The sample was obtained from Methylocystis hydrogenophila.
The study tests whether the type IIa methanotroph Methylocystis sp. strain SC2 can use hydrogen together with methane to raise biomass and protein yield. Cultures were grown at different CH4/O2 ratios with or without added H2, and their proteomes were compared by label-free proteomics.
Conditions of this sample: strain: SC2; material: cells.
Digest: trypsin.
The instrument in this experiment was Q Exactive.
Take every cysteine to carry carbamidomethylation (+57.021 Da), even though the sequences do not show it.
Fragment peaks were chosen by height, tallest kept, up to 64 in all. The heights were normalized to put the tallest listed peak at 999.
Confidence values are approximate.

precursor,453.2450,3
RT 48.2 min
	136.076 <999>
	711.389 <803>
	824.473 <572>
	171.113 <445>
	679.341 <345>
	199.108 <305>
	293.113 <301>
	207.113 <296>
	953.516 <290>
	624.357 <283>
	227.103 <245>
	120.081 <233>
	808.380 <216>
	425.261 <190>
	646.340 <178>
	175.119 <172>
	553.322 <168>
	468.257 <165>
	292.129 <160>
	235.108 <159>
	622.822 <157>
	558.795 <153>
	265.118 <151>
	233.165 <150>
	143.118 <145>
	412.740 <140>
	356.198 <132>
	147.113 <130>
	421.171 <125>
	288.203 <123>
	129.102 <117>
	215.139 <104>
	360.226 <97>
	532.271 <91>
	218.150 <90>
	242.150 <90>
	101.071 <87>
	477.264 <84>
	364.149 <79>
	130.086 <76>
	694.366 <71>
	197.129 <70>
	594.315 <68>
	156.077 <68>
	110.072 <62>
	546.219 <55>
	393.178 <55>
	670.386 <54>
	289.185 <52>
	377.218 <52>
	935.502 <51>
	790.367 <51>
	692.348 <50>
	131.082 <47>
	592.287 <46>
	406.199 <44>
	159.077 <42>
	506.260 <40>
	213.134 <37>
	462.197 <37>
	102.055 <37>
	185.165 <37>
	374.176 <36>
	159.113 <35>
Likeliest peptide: LGAYEISAQHLR 50%; else LGAYELSAQHLR 50%
Assignments under the best match: {"101.071": "Imm-Q", "102.055": "Imm-E", "110.072": "Imm-H", "131.082": "internal-SA-CO", "136.076": "Imm-Y", "143.118": "a2", "159.077": "internal-SA", "171.113": "b2", "175.119": "y1", "207.113": "internal-AY-CO", "213.134": "y3++", "235.108": "internal-AY", "242.150": "b3", "265.118": "internal-YE-CO", "288.203": "y2", "292.129": "internal-GAY", "293.113": "internal-YE", "356.198": "y6++", "364.149": "internal-AYE", "406.199": "internal-YEI", "412.740": "y7++", "421.171": "internal-GAYE", "425.261": "y3", "468.257": "y8-H2O++", "477.264": "y8++", "553.322": "y4", "558.795": "y9++", "594.315": "y10++", "622.822": "y11++", "624.357": "y5", "694.366": "y6-NH3", "711.389": "y6", "824.473": "y7", "935.502": "y8-H2O", "953.516": "y8"}